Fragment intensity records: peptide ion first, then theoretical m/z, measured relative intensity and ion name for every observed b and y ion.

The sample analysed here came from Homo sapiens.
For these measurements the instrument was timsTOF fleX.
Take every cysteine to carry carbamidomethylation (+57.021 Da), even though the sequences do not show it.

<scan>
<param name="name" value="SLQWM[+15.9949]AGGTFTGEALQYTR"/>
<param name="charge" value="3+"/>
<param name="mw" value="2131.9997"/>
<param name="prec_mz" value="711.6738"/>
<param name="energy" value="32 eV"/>
<mz_array>276.167 329.182 340.690 439.230 440.730 515.261 519.764 567.289 593.299 662.297 680.373 733.334 736.362 751.410 790.355 847.377 880.452 902.920 937.474 948.424 966.949 1038.521 1095.493 1185.590 1196.541 1453.642 1471.718 1566.726</mz_array>
<intensity_array>58 19 66 83 48 61 25 100 45 19 38 27 32 38 27 17 57 29 42 39 12 12 21 40 31 12 20 23</intensity_array>
<ann>"y2+" "b3+" "y5++" "y3+" "y7++" "b4+" "y9++" "y4+" "y10++" "b5+" "y5+" "b6+" "y14++" "y6+" "b7+" "b8+" "y7+" "y16++" "y8+" "b9+" "y17++" "y9+" "b10+" "y10+" "b11+" "b14+" "y14+" "b15+"</ann>
</scan>

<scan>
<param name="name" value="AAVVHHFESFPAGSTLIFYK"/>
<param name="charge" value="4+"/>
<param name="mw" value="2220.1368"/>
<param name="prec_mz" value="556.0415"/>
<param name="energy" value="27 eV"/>
<mz_array>457.245 478.277 489.743 563.277 570.329 611.804 615.336 683.413 784.460 891.447 928.514 1125.548</mz_array>
<intensity_array>17 37 100 75 42 59 35 33 47 8 21 21</intensity_array>
<ann>"y3+" "b5+" "b9++" "b10++" "y4+" "b11++" "b6+" "y5+" "y6+" "b8+" "y8+" "b10+"</ann>
</scan>

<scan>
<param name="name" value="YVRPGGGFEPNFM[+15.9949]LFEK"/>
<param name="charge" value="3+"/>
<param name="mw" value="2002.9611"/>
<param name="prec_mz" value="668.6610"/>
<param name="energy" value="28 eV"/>
<mz_array>276.155 415.709 417.716 419.240 423.224 482.238 521.257 530.764 536.308 585.779 630.336 683.343 687.357 734.838 744.845 793.371 830.412 834.426 864.914 944.455 963.468 1041.507 1170.550</mz_array>
<intensity_array>41 90 47 6 34 89 64 64 15 46 28 27 23 29 50 44 41 100 25 29 26 28 23</intensity_array>
<ann>"y2+" "y6++" "b8++" "b3+" "y3+" "b9++" "y8++" "b10++" "y4+" "y9++" "b6+" "y5+" "b7+" "b13++" "y13++" "y14++" "y6+" "b8+" "b15++" "y7+" "b9+" "y8+" "y9+"</ann>
</scan>

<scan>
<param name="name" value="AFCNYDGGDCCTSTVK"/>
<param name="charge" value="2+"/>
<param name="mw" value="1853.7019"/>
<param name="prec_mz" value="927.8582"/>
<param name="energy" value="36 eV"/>
<mz_array>347.229 379.143 434.261 535.309 656.250 771.277 828.298 855.370 970.397 1000.346 1027.418 1084.440 1199.467 1362.530 1421.455</mz_array>
<intensity_array>64 39 95 60 47 69 36 31 48 13 60 60 100 60 12</intensity_array>
<ann>"y3+" "b3+" "y4+" "y5+" "b5+" "b6+" "b7+" "y7+" "y8+" "b9+" "y9+" "y10+" "y11+" "y12+" "b12+"</ann>
</scan>

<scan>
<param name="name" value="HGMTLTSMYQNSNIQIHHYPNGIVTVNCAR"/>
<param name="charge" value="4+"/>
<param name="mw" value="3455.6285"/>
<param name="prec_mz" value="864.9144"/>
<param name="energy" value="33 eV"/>
<mz_array>410.211 511.725 520.230 540.260 575.755 600.811 619.298 632.776 641.308 720.346 728.340 750.872 789.856 819.402 819.414 859.380 875.944 910.427 939.973 978.956 989.520 996.515 1022.443 1047.486 1097.053 1129.017 1150.502 1154.074 1200.615 1218.104 1299.635</mz_array>
<intensity_array>51 34 32 8 11 97 18 57 31 64 22 41 24 34 8 20 48 8 57 42 47 37 10 37 100 76 32 37 32 43 40</intensity_array>
<ann>"y7++" "b9++" "y4+" "b5+" "b10++" "y11++" "y5+" "b11++" "b6+" "y6+" "b7+" "y13++" "b14++" "y14++" "y7+" "b8+" "y15++" "b16++" "y16++" "b17++" "y9+" "y17++" "b9+" "b18++" "y19++" "b19++" "b10+" "y20++" "y11+" "y21++" "y22++"</ann>
</scan>

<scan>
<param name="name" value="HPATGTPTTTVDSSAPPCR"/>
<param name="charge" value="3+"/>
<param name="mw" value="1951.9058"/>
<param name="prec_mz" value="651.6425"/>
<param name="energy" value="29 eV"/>
<mz_array>687.324 712.836 761.363 763.373 824.386 859.904 1190.547</mz_array>
<intensity_array>86 78 100 72 76 96 59</intensity_array>
<ann>"y6+" "b15++" "b16++" "b8+" "y16++" "y17++" "y11+"</ann>
</scan>

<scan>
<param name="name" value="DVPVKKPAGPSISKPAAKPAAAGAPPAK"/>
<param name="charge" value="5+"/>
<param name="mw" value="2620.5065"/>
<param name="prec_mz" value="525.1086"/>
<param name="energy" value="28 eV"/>
<mz_array>412.255 540.314 560.827 609.354 611.351 638.867 667.414 682.388 716.917 751.440 753.425 816.975 850.478 894.012 978.057 978.573 1049.610 1105.636 1217.700</mz_array>
<intensity_array>26 37 36 64 100 39 49 49 36 5 13 47 26 44 37 27 18 21 12</intensity_array>
<ann>"y4+" "y6+" "y13++" "y14++" "y7+" "b13++" "b6+" "y8+" "y16++" "b15++" "y9+" "y18++" "y10+" "y20++" "y22++" "y11+" "y12+" "b24++" "y14+"</ann>
</scan>

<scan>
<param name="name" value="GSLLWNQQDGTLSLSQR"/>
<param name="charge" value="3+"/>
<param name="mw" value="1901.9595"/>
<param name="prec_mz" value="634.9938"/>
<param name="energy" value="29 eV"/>
<mz_array>258.145 371.229 390.210 503.294 590.326 671.351 703.410 766.876 799.410 823.418 976.506 1042.495 1200.564 1232.623</mz_array>
<intensity_array>35 26 36 7 100 39 51 29 18 36 58 23 26 7</intensity_array>
<ann>"b3+" "b4+" "y3+" "y4+" "y5+" "b6+" "y6+" "y13++" "b7+" "y14++" "y9+" "b9+" "b11+" "y11+"</ann>
</scan>

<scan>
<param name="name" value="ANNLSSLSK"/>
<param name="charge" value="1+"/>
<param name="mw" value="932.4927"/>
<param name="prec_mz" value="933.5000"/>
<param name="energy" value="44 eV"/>
<mz_array>300.130 434.261 500.246 521.293 634.377 700.362 787.394</mz_array>
<intensity_array>82 100 92 70 95 37 87</intensity_array>
<ann>"b3+" "y4+" "b5+" "y5+" "y6+" "b7+" "b8+"</ann>
</scan>

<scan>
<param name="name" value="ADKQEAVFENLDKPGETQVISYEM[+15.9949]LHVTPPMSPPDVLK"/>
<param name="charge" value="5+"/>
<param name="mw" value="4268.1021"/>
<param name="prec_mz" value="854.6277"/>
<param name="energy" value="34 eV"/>
<mz_array>378.219 443.225 509.746 540.792 566.767 571.345 572.267 591.315 623.309 643.305 668.398 680.823 742.373 755.430 793.396 886.429 886.470 889.441 903.960 936.952 983.523 985.492 1000.982 1018.484 1029.008 1050.516 1080.576 1085.550 1107.058 1132.527 1135.084 1150.574 1181.623 1199.113 1245.611 1360.638</mz_array>
<intensity_array>49 55 37 84 33 15 13 34 45 22 18 25 38 46 5 33 21 48 31 50 29 43 100 15 66 41 26 15 38 11 46 41 26 42 35 14</intensity_array>
<ann>"y7++" "b4+" "b9++" "y10++" "b10++" "y5+" "b5+" "y11++" "b11++" "b6+" "y6+" "b12++" "b7+" "y7+" "b14++" "b16++" "y8+" "b8+" "y16++" "b17++" "y9+" "y17++" "b18++" "b9+" "y18++" "b19++" "y10+" "y19++" "b20++" "b10+" "y20++" "b21++" "y11+" "y21++" "b11+" "b12+"</ann>
</scan>

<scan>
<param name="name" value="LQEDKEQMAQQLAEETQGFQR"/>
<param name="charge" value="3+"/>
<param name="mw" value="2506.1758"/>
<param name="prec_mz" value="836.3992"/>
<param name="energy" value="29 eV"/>
<mz_array>303.178 450.246 486.219 507.267 537.250 589.794 601.280 635.326 665.309 717.852 721.851 736.374 743.357 753.371 757.369 818.891 821.891 865.416 871.416 886.412 936.936 994.459 1000.965 1002.456 1029.476 1065.496 1073.493 1103.010 1133.524 1167.039 1178.580 1201.552 1329.610</mz_array>
<intensity_array>47 66 60 76 23 53 48 59 49 59 85 30 16 77 100 52 48 40 45 53 52 41 49 37 53 44 47 52 53 21 42 18 34</intensity_array>
<ann>"y2+" "y3+" "b4+" "y4+" "b9++" "y10++" "b10++" "y5+" "b11++" "y12++" "b12++" "y6+" "b6+" "y13++" "b13++" "y14++" "b14++" "y7+" "b7+" "b15++" "b16++" "y8+" "b17++" "b8+" "b18++" "y9+" "b9+" "b19++" "y19++" "b20++" "y10+" "b10+" "b11+"</ann>
</scan>

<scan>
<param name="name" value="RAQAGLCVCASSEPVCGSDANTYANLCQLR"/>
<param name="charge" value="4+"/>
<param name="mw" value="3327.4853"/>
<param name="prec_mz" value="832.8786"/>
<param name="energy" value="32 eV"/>
<mz_array>416.262 576.292 597.347 626.809 631.292 689.376 695.814 757.377 791.868 793.874 803.419 856.446 874.456 969.943 1037.520 1077.981 1087.514 1121.497 1146.494 1261.578 1263.544 1320.565</mz_array>
<intensity_array>40 64 23 75 51 9 57 61 45 20 46 34 34 83 48 77 31 38 100 41 36 59</intensity_array>
<ann>"y3+" "y4+" "b6+" "y10++" "b12++" "y5+" "b13++" "b7+" "y14++" "b15++" "y6+" "b8+" "y7+" "y17++" "y8+" "y19++" "b10+" "y20++" "b22++" "b12+" "b24++" "b25++"</ann>
</scan>